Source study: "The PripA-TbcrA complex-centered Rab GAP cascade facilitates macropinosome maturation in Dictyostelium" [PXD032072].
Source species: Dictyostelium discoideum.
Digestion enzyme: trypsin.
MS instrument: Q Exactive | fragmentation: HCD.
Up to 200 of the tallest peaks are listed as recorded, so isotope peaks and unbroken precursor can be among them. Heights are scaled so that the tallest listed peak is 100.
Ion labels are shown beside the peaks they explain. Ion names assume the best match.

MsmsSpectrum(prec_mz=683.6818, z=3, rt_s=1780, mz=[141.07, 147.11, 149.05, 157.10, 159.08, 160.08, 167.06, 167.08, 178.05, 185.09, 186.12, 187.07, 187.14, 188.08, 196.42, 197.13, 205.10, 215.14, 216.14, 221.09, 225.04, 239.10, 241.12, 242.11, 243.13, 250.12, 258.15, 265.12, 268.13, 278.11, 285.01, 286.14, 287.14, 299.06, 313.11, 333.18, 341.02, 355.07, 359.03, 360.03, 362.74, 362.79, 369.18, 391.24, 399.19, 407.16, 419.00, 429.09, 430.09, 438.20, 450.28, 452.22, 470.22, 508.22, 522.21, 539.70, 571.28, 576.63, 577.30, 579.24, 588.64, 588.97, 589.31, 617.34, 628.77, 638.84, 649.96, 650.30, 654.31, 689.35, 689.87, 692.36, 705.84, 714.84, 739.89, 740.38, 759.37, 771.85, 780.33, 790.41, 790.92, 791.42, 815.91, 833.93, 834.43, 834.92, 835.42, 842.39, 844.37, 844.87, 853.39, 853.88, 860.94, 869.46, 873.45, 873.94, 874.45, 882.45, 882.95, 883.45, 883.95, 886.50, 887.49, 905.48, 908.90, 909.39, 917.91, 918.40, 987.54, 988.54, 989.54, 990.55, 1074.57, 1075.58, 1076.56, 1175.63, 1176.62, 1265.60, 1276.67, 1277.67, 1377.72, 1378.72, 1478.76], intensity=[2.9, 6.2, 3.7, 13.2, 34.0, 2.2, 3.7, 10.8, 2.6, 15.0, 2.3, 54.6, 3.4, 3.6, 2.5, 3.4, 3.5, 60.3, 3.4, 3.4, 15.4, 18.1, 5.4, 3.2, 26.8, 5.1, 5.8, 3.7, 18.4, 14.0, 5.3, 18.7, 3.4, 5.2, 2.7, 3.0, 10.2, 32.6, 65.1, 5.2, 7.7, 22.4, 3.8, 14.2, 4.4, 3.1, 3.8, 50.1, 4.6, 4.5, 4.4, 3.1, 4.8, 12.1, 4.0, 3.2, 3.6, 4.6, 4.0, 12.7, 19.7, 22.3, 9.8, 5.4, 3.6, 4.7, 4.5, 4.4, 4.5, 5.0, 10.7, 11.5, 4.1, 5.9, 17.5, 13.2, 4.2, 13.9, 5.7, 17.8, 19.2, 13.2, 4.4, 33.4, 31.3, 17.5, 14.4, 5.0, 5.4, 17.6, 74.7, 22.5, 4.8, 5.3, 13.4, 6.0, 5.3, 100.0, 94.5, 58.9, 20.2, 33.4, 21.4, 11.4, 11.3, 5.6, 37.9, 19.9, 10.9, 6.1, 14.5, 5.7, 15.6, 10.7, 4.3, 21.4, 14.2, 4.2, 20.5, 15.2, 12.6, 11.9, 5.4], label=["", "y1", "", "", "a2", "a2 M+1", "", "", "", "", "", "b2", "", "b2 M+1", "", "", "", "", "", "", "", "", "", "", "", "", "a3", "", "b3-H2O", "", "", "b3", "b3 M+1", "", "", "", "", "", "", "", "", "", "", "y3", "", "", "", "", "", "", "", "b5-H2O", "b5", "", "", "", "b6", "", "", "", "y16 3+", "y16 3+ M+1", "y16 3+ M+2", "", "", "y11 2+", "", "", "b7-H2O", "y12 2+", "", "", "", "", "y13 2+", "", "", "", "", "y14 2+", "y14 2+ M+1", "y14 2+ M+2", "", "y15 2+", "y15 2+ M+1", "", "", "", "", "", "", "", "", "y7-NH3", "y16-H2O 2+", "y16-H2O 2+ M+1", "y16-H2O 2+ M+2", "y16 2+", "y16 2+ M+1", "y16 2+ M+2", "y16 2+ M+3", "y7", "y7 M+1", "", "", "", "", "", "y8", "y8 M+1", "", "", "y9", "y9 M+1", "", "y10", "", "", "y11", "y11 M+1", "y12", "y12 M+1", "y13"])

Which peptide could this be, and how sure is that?
  DAVPSTTTTTSTPNRQPFK | near certain